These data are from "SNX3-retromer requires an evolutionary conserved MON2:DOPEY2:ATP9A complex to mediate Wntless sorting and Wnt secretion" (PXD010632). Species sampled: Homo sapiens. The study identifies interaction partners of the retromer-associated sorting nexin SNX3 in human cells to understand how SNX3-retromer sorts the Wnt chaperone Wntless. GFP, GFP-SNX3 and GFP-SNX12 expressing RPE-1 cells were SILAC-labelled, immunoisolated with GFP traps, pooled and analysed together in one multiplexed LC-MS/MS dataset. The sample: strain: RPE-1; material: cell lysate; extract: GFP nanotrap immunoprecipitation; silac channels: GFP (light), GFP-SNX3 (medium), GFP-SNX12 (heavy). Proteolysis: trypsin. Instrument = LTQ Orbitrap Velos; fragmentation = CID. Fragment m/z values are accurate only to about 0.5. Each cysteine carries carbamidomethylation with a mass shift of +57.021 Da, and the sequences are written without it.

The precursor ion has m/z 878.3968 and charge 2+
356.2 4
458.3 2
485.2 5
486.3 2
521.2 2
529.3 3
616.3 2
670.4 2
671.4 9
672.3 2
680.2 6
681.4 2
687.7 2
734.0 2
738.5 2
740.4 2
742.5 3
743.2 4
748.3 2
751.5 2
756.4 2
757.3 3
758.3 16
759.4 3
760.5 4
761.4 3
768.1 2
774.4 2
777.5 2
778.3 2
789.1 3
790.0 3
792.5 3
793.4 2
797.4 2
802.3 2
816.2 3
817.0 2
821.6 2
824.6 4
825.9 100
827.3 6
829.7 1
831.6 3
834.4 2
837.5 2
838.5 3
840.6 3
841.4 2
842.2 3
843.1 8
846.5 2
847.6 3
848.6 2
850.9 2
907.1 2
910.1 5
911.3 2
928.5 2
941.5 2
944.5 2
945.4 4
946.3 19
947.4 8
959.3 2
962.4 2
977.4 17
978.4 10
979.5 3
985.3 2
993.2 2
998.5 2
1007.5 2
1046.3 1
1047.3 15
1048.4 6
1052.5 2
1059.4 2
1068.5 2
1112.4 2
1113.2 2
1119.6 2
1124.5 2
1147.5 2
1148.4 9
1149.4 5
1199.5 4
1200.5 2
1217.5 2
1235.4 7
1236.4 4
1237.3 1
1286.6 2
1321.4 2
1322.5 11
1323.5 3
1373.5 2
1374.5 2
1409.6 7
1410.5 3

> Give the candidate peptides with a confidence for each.
AAGFSSSTTSTSWEGNR[+10.0083]
Match probability: 0.99

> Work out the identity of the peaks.
mz,ion
356.2,y3+
485.2,y4+
671.4,y5+
672.3,y5+ isotope
740.4,y6-H2O+
758.3,y6+
759.4,y6+ isotope
842.2,y7-NH3+
946.3,y8+
947.4,y8+ isotope
1047.3,y9+
1048.4,y9+ isotope
1148.4,y10+
1149.4,y10+ isotope
1235.4,y11+
1236.4,y11+ isotope
1322.5,y12+
1323.5,y12+ isotope
1409.6,y13+
1410.5,y13+ isotope

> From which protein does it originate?
ATP-dependent RNA helicase DHX29 (DHX29, Q7Z478), residues 1187 to 1203.

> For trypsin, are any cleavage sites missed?
There are none.

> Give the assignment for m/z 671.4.
m/z 671.4 is assigned as y5+, that is, the last 5 residues (WEGNR), charge 1+.